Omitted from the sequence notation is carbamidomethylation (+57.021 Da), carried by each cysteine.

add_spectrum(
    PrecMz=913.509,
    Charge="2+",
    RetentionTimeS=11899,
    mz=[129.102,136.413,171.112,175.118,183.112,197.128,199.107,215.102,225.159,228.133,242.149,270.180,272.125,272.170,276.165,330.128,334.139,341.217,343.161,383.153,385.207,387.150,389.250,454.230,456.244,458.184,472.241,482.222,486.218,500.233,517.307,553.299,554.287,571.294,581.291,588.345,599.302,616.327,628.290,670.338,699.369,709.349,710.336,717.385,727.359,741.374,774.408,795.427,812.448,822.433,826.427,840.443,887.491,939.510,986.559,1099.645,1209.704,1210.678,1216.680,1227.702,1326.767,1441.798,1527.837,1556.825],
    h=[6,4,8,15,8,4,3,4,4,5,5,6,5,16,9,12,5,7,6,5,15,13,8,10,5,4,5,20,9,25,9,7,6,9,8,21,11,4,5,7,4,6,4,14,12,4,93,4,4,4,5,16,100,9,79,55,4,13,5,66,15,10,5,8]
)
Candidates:
- LGVEDVQVVLGEAQLTR	0.80
- LGVDEVQVVLGEAQLTR	0.10
These differ by one swap of neighbours.
Neutral mass: 1825.003 Da
Fragment assignments for the first candidate:
171.112	b2
175.118	y1
215.102	int. DV
228.133	int. VQ
242.149	int. QL
270.180	b3
276.165	y2
343.161	int. DVQ
389.250	y3
517.307	y4
588.345	y5
699.369	y6-18
717.385	y6
741.374	b7
774.408	y7
812.448	a8
822.433	b8-18
840.443	b8
887.491	y8
939.510	b9
986.559	y9
1556.825	y14

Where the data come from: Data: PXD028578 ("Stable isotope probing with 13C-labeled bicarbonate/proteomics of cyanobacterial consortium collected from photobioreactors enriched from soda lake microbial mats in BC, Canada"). Conditions of this sample: organism: cyanobacterial consortium (Candidatus Phormidium alkaliphilum with heterotrophic bacteria); material: cell pellet; treatment: 13C-bicarbonate (2% 13C); setting: stirred photobioreactor, 16:8 h light:dark. Proteolysis: trypsin. Precursors were fragmented using HCD; instrument: Q Exactive.